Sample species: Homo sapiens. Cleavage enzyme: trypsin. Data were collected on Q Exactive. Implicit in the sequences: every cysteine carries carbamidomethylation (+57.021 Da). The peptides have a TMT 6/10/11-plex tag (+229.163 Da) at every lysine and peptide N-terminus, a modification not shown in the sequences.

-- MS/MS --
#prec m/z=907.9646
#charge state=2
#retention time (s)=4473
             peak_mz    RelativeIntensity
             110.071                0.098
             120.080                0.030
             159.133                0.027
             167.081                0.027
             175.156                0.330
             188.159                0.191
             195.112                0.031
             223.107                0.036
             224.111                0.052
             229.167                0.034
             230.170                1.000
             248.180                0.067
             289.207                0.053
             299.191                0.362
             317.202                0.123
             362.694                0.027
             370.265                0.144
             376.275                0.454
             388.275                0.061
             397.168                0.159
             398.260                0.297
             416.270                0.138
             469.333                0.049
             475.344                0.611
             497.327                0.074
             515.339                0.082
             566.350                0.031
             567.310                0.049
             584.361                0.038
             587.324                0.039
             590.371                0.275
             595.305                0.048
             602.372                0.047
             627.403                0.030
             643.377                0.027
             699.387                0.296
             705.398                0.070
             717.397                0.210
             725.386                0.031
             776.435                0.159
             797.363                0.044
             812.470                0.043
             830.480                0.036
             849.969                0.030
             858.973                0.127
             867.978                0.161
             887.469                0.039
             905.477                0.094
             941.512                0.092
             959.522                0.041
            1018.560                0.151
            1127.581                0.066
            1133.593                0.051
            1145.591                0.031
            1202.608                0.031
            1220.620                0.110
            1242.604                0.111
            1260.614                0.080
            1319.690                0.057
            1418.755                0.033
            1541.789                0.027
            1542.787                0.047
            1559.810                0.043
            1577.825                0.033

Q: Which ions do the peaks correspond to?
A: y1 +K at 376.275; y2 +V at 475.344; y3 +D at 590.371; y4 +D at 705.398; y5 +A at 776.435; y6 +E at 905.477; y7 +L at 1018.560; y8 +D at 1133.593; y9 +S at 1220.620; y10 +V at 1319.690; y11 +V at 1418.755; b1 +S(+79.97) at 397.168; b3 +VV at 595.305; b5 +SD at 797.363; y6-H2O at 887.469; y9-H2O at 1202.608; b2-H3PO4 at 398.260; b3-H3PO4 at 497.327; b4-H3PO4 at 584.361; b5-H3PO4 at 699.387; b6-H3PO4 at 812.470; b7-H3PO4 at 941.512; b9-H3PO4 at 1127.581; b10-H3PO4 at 1242.604; a3 at 567.310; precursor-H3PO4++ at 858.973; cleaved tag at 230.170

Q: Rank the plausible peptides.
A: S(+79.97)VVSDLEADDVK (prob. 99%)